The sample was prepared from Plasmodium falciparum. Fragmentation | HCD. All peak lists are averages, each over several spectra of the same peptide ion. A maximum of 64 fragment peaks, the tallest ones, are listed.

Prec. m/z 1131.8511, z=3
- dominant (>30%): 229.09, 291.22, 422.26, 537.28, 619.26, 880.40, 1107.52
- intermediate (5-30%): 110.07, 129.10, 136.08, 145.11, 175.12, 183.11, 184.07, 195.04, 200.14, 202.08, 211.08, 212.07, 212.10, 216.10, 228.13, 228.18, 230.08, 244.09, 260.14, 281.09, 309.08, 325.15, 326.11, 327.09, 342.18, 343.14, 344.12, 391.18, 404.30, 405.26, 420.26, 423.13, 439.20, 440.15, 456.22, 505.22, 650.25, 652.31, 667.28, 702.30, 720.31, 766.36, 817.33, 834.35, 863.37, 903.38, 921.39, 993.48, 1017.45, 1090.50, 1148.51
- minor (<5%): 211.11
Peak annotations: 291.22 (y1+), 422.26 (y2+), 537.28 (y3+), 652.31 (y4+), 766.36 (y5+), 880.40 (y6+), 993.48 (y7+), 1107.52 (y8+), 260.14 (b1+), 391.18 (b2+), 505.22 (b3+), 619.26 (b4+), 720.31 (b5+), 834.35 (b6+), 921.39 (b7+), 1148.51 (b9+), 863.37 (y6-NH3+), 1090.50 (y8-NH3+), 702.30 (b5-H2O+), 817.33 (b6-NH3+), 903.38 (b7-H2O+), 1017.45 (b8-NH3+), 184.07 (internal NS-H2O), 200.14 (internal LN-CO), 202.08 (internal NS), 216.10 (internal NT), 228.13 (internal LN), 229.09 (internal NN), 230.08 (internal ND), 342.18 (internal LNN), 343.14 (internal NNN), 344.12 (internal NND), 456.22 (internal LNNN), 145.11 (whole tag)
First choice: [+144.1021]-DMNNTNSLNNNNINNNNNININNDDMK[+144.1021] - 0.99
Mods: an iTRAQ 4-plex tag on the N-terminus and an iTRAQ 4-plex tag on K27